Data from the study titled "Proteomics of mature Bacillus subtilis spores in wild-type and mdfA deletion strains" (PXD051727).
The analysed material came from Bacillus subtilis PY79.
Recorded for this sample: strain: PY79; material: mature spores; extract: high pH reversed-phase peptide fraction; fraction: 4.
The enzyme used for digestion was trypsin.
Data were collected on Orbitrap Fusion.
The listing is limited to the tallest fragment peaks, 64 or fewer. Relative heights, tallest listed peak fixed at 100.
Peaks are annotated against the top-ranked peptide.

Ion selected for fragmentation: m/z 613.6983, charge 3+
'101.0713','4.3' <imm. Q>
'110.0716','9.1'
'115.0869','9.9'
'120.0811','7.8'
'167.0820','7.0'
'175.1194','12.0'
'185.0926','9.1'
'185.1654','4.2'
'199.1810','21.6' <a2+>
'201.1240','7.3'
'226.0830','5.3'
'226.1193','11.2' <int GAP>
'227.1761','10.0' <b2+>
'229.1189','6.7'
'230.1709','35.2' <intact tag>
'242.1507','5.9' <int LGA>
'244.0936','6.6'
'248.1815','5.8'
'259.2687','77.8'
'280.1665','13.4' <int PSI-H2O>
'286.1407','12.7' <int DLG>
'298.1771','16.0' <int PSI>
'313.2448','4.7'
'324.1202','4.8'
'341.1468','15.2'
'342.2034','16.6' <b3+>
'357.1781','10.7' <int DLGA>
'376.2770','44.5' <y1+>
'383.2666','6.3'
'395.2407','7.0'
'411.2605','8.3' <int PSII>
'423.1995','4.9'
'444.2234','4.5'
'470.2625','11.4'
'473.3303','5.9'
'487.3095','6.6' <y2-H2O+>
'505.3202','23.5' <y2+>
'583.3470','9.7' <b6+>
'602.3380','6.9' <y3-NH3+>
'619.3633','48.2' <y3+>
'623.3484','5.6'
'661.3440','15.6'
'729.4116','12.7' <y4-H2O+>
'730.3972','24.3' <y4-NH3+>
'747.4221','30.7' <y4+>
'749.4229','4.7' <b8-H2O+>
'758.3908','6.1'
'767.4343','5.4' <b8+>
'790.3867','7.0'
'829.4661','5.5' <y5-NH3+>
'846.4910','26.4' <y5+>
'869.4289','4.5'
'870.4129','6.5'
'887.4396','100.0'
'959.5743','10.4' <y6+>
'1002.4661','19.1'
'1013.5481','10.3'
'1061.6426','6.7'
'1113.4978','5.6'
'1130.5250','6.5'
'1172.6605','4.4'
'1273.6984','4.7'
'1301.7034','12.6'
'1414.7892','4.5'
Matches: {"LLDLGAPSIIVQNEK(+229.16)": "99%"}
Chemical formula: C80[13C]4H144N19[15N]O25
Monoisotopic mass: 1838.0716 Da
Mass error: +0.8 ppm
Share of listed intensity explained: 48%
Cleavages seen: 10 of 14
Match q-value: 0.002
Protein match: DNA-directed RNA polymerase subunit beta' (rpoC, P37871)
Residues: 271-285
Species: Bacillus subtilis
Order not fixed by the main ion series: L4-A6, P7-S8